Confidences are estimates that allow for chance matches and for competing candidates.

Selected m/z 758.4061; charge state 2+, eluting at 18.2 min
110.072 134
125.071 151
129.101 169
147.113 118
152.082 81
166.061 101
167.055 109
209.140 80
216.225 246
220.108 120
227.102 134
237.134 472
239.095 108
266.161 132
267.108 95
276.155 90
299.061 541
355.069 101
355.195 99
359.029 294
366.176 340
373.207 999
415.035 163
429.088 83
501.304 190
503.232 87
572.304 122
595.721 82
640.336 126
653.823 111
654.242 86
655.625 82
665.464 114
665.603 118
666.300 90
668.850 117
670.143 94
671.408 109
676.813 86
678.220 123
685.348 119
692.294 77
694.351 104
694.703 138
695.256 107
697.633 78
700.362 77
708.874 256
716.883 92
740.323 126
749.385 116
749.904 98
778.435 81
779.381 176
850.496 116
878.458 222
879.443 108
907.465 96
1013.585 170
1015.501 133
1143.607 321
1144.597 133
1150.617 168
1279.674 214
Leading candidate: VHEHYLVHKPEK
Confidence: 0.99
Elemental formula: C70H106N20O18
Theoretical neutral mass: 1514.7994 Da
Precursor error: -1.2 ppm
Backbone bonds with an ion: 11 of 11
Residues whose order the peaks leave open: none
Assigned peaks:
110.072 134 (imm H)
125.071 151 (unknown)
129.101 169 (y_1-H2O)
147.113 118 (y_1)
152.082 81 (unknown)
166.061 101 (unknown)
167.055 109 (unknown)
209.140 80 (a_2)
216.225 246 (unknown)
220.108 120 (unknown)
227.102 134 (int(PE))
237.134 472 (b_2)
239.095 108 (unknown)
266.161 132 (int(HK))
267.108 95 (int(HE))
276.155 90 (y_2)
299.061 541 (unknown)
355.069 101 (unknown)
355.195 99 (y_3-H2O)
359.029 294 (unknown)
366.176 340 (b_3)
373.207 999 (y_3)
415.035 163 (unknown)
429.088 83 (unknown)
501.304 190 (y_4)
503.232 87 (b_4)
572.304 122 (b_9^2)
595.721 82 (unknown)
640.336 126 (y_10^2)
653.823 111 (unknown)
654.242 86 (unknown)
655.625 82 (unknown)
665.464 114 (unknown)
665.603 118 (unknown)
666.300 90 (b_5)
668.850 117 (unknown)
670.143 94 (unknown)
671.408 109 (unknown)
676.813 86 (unknown)
678.220 123 (unknown)
685.348 119 (b_11^2)
692.294 77 (unknown)
694.351 104 (unknown)
694.703 138 (unknown)
695.256 107 (unknown)
697.633 78 (unknown)
700.362 77 (y_11-NH3^2)
708.874 256 (y_11^2)
716.883 92 (unknown)
740.323 126 (unknown)
749.385 116 (unknown)
749.904 98 (precursor-NH3^2)
778.435 81 (unknown)
779.381 176 (b_6)
850.496 116 (unknown)
878.458 222 (b_7)
879.443 108 (unknown)
907.465 96 (unknown)
1013.585 170 (y_8)
1015.501 133 (b_8)
1143.607 321 (b_9)
1144.597 133 (unknown)
1150.617 168 (y_9)
1279.674 214 (y_10)

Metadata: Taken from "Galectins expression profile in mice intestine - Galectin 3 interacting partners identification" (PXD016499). Organism: Mus musculus. Experimental condition: strain: C57BL/6; material: jejunum enterocytes. Proteins were cut into peptides with trypsin. Fragmentation method: HCD.